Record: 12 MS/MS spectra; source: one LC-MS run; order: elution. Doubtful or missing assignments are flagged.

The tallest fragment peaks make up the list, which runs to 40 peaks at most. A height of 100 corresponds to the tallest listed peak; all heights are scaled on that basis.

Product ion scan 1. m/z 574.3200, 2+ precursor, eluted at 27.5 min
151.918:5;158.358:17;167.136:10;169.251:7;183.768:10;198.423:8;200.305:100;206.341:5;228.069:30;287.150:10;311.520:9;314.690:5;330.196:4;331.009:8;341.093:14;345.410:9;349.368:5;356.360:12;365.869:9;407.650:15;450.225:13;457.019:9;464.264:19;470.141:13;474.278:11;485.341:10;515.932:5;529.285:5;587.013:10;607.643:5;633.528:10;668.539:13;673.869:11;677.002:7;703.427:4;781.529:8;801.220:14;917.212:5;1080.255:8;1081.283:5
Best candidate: AEYN[Deamidated]AIPLKK
Assignment confidence: 0.35
Lower-ranked matches: none
Identified fragments: y8++ (474.278); y4 (485.341)

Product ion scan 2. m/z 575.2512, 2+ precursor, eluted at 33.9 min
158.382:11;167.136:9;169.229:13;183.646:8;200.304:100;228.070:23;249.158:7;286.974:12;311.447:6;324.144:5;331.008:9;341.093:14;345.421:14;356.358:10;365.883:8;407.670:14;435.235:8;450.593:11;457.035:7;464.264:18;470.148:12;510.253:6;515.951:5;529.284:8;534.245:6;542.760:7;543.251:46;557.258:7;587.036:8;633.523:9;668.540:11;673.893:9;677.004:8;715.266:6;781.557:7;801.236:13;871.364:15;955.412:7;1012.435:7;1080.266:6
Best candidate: HGFEEN[Deamidated]LM[Oxidation]R
Assignment confidence: 0.55
Lower-ranked matches: none
Identified fragments: precursor-CH4SO++ (543.251); y3 (435.235); y7 (955.412); y8 (1012.435); b6 (715.266); b3-H2O (324.144)

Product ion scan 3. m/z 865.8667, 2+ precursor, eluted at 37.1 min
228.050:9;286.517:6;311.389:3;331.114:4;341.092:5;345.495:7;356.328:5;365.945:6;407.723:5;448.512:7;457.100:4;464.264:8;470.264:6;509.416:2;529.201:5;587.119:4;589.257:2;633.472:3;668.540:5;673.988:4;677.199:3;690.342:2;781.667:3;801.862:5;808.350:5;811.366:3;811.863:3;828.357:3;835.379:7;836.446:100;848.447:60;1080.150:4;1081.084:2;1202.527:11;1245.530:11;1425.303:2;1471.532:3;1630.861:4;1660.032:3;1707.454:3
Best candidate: unknown

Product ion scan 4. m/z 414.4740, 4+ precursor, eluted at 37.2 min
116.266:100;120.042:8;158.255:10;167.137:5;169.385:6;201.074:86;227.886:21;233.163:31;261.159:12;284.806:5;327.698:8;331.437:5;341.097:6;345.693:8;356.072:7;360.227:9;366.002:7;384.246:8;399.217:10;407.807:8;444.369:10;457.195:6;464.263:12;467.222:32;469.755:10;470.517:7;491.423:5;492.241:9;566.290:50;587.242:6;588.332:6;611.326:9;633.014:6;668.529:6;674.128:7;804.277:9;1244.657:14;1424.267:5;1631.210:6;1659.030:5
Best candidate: not identified

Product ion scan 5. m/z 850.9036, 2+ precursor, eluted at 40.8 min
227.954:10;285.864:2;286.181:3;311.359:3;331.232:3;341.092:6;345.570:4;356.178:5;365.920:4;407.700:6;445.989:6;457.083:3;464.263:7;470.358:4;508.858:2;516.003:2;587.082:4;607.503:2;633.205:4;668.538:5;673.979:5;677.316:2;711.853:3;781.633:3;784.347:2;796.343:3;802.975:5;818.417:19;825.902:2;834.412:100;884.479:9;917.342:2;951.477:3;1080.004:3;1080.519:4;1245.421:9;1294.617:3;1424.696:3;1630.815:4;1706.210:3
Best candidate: no reliable match

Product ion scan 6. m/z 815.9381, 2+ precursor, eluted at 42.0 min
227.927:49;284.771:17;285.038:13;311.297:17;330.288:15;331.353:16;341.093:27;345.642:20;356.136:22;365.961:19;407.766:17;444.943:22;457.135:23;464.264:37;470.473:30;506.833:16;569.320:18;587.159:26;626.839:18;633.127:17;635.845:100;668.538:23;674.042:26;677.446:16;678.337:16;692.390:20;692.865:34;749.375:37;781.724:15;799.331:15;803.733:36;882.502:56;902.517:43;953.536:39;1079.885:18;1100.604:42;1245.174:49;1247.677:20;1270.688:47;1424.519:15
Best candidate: FVHFFAPTDLAPLR
Assignment confidence: 0.90
Lower-ranked matches: none
Identified fragments: y8 (882.502); y10 (1100.604); y9 (953.536); b6 (749.375); y12++ (692.865); y11 (1247.677); b5 (678.337)

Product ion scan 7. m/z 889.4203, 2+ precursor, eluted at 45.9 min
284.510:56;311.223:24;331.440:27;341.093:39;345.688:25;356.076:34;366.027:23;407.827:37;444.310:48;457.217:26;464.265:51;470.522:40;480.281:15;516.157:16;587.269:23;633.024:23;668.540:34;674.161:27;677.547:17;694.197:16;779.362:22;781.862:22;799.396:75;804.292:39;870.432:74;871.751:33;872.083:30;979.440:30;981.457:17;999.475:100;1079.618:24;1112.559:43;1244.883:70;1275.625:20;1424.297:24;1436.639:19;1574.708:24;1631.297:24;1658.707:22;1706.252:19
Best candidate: LEVC[+58.0055]YIEAN[+0.9840]GFYLGK
Assignment confidence: 0.85
Lower-ranked matches: none
Identified fragments: y9 (999.475); y7 (799.396); y8 (870.432); y10 (1112.559); b8 (979.440); b13 (1574.708); b6 (779.362); y11 (1275.625); y12 (1436.639); y9-H2O (981.457); y4 (480.281)

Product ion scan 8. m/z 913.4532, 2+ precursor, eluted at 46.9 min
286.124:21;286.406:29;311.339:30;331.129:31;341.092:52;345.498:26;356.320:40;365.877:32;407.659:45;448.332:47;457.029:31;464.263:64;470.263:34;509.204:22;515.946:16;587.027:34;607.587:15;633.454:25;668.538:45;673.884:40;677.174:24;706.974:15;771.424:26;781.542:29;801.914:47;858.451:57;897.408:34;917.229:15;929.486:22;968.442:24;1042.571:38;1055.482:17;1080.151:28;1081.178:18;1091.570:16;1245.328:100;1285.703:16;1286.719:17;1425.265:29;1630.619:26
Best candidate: C[+58.0055]HLEGSVLASPLDDALK
Assignment confidence: 0.85
Lower-ranked matches: none
Identified fragments: y8 (858.451); y10 (1042.571); b8 (897.408); y7 (771.424); b9 (968.442); y9 (929.486); b10 (1055.482); y13 (1285.703)

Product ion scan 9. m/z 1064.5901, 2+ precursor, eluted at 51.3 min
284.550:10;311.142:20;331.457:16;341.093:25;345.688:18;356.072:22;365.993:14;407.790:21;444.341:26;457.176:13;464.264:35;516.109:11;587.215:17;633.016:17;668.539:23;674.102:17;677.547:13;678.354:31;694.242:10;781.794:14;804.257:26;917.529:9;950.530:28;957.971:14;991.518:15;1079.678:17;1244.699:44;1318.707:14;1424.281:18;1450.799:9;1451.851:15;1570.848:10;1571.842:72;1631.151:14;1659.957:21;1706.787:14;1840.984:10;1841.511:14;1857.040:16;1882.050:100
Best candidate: IDLSKPGVIVN[Deamidated]VVN[Deamidated]AGFDLR
Assignment confidence: 0.60
Lower-ranked matches: none
Identified fragments: y18-H2O (1882.050); y15 (1571.842); y6 (678.354); y18++ (950.530); y9 (991.518); y12 (1318.707); b18 (1840.984); b14 (1450.799)

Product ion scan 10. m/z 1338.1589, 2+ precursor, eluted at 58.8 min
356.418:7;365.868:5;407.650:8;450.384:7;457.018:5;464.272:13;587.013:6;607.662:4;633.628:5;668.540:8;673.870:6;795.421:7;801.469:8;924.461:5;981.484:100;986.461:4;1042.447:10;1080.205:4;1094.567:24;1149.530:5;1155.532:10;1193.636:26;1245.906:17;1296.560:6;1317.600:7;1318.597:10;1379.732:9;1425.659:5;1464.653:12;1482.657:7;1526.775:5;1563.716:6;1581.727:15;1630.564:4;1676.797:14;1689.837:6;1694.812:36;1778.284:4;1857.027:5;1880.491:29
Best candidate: TDDVLAEQ[Deamidated]LYM[Oxidation]SVVIGEYETAIAK
Assignment confidence: 0.75
Lower-ranked matches: none
Identified fragments: y9 (981.484); b15 (1694.812); y11 (1193.636); y10 (1094.567); b14 (1581.727); b15-H2O (1676.797); b13-H2O (1464.653); y13 (1379.732); y7 (795.421); b13 (1482.657); b11 (1296.560); y15 (1689.837); b14-H2O (1563.716); y8 (924.461); y14 (1526.775); b10 (1149.530); b9 (986.461)

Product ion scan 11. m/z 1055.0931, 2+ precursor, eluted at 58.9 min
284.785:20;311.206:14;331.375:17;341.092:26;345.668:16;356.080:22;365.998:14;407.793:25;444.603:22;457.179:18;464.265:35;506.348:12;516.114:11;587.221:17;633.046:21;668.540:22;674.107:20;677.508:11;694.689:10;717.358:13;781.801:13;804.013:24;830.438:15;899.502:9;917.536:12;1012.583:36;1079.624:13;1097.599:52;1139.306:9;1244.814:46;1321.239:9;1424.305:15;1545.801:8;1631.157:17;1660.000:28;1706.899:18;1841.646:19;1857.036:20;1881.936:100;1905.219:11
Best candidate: GMAALALTGLLPAVLPNVC[+58.0055]VK
Assignment confidence: 0.55
Lower-ranked matches: none
Identified fragments: y10 (1097.599); b11 (1012.583); y7 (830.438); y6 (717.358); b10 (899.502)

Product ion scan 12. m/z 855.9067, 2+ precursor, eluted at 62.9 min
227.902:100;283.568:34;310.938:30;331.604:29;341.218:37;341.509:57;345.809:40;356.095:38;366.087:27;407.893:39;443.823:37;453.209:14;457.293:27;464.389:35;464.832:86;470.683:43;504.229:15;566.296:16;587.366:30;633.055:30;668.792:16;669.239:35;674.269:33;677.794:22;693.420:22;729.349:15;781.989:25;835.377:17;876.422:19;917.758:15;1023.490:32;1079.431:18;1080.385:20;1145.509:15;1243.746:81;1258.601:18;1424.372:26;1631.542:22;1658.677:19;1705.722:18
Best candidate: N[Deamidated]AATSEIFFYIYN[Deamidated]R
Assignment confidence: 0.25
Lower-ranked matches: none
Identified fragments: y7 (1023.490); y6 (876.422); b11 (1258.601); b8 (835.377); y4 (566.296); b10 (1145.509); y5 (729.349); y3 (453.209)

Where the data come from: Sample origin: Bombyx mori. Proteogenomic reannotation of the silkworm genome using about 9.8 million mass spectra pooled from earlier proteomics analyses of many silkworm tissues (silk glands, gonads, head, brain, endocrine glands, hemolymph, fat body, embryo) of domestic silkworm and posterior silk gland of wild silkworm. Spectra were searched to find new genes, splice variants and corrected gene models. Proteins were proteolysed with trypsin. Analysis was carried out on LTQ Orbitrap.